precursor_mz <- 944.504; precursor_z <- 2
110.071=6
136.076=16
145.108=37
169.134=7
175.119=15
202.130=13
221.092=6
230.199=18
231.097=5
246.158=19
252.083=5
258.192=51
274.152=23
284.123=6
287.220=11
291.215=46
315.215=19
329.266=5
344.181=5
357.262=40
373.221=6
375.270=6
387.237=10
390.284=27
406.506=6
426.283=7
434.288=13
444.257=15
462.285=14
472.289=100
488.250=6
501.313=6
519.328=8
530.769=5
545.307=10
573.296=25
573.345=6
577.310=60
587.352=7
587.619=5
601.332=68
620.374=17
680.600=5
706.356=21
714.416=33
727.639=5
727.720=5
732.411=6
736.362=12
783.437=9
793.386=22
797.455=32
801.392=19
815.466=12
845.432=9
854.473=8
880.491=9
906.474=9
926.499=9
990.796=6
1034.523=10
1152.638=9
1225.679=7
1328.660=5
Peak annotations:
| m/z | ion |
|---|---|
| 136.076 | immonium Y |
| 145.108 | tag ion |
| 246.158 | a1 |
| 274.152 | b1 |
| 291.215 | y1 |
| 387.237 | b2 |
| 390.284 | y2 |
| 444.257 | b3 |
| 501.313 | y3-H2O |
| 519.328 | y3 |
| 545.307 | a4 |
| 573.296 | b4 |
| 620.374 | y4 |
| 736.362 | b5 |
| 783.437 | y5 |
| 793.386 | b6 |
| 854.473 | y6 |
| 906.474 | b7 |
| 1034.523 | b8 |
| 1152.638 | y9 |
Proposed sequence: [+144.1021]-ELGEYGLQAYTEVK[+144.1021] (99%)
Modifications: an iTRAQ 4-plex tag on the N-terminus and an iTRAQ 4-plex tag on K14
Backbone bonds with an ion: 13 of 13
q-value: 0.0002
Organism: Mus musculus
Order taken from the database: none

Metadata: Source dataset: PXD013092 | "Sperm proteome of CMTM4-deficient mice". The sample comes from Mus musculus. Conditions of this sample: material: sperm; itraq mix: Cmtm4 knockout and wild type. Cleavage enzyme: trypsin. Measurements were performed with Q Exactive as the instrument.